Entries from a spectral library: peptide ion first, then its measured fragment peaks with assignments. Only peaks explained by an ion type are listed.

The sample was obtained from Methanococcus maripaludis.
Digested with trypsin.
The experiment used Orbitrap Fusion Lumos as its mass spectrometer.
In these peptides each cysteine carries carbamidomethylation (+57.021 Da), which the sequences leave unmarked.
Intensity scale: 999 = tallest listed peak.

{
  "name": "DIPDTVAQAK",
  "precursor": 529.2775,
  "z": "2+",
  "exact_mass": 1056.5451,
  "mz": [84.044, 84.080, 86.096, 129.101, 130.085, 147.112, 200.102, 201.122, 213.086, 218.149, 229.118, 296.123, 299.170, 314.134, 329.182, 346.207, 387.185, 406.218, 413.202, 415.223, 417.245, 484.237, 516.313, 612.297, 617.359, 715.364, 732.386, 811.427, 829.437],
  "rel_int": [21, 22, 69, 60, 21, 52, 35, 544, 85, 56, 43, 27, 18, 47, 24, 33, 18, 61, 27, 999, 98, 23, 77, 23, 129, 22, 354, 17, 276],
  "ion": ["immonium Q-NH3", "immonium K-NH3", "immonium L/I", "y1-H2O", "y1-NH3", "y1", "AQ internal", "a2", "PD internal", "y2", "b2", "PDT-H2O internal", "VAQ internal", "PDT internal", "y3-NH3", "y3", "DTVA internal", "y8-H2O^2+", "PDTV internal", "y8^2+", "y4", "PDTVA internal", "y5", "PDTVAQ internal", "y6", "y7-NH3", "y7", "y8-H2O", "y8"]
}
Confidence in the match: almost certain, 99%